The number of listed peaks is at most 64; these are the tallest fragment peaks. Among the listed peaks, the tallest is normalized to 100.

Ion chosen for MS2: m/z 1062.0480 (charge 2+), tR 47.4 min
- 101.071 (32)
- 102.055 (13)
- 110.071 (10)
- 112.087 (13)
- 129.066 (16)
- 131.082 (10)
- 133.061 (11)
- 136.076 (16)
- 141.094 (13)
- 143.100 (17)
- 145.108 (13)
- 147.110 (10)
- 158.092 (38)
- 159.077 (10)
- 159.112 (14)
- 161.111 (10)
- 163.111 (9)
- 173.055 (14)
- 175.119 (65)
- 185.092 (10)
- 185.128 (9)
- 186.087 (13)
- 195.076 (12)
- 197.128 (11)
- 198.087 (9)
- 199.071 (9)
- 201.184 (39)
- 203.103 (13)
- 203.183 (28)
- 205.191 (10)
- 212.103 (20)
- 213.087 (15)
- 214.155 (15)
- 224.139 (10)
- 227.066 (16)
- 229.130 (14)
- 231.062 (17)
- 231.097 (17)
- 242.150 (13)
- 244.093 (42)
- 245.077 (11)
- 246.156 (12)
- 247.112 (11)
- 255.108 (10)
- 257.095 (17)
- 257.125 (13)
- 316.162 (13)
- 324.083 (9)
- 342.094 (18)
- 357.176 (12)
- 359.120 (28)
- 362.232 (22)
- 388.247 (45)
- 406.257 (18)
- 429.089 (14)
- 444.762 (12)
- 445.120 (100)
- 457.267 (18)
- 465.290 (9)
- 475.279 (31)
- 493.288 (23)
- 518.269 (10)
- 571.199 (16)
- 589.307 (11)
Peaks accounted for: 101.071 [Q immonium]; 102.055 [E immonium]; 112.087 [R-NH3 immonium]; 158.092 [y(1)-NH3]; 175.119 [y(1)]; 229.130 [y(2)-NH3]; 242.150 [int. IAG]; 246.156 [y(2)]; 257.125 [int. AGQ]; 316.162 [y(3)-NH3]; 357.176 [int. DQL]; 359.120 [int. DDQ]; 406.257 [b(1)]; 475.279 [b(2)-H2O]; 493.288 [b(2)]; 518.269 [y(5)]; 589.307 [y(6)]
Candidate sequences:
#1 [+304.2054]-TSVQTEDDQLIAGQSAR | fairly confident
Theoretical neutral mass: 2122.0809 Da
Mass error: +0.3 ppm
Share of listed intensity explained: 31%
Precursor neutral mass: 2122.081 Da
Order not shown by the fragments: V3-I11, G13-S15

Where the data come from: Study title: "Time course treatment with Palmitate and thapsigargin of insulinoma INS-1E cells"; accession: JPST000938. Material from Rattus rattus was analysed. Recorded for this sample: material: INS-1E insulinoma cells; strain: INS-1E. Digest: trypsin. These are HCD spectra acquired on LTQ Orbitrap Velos.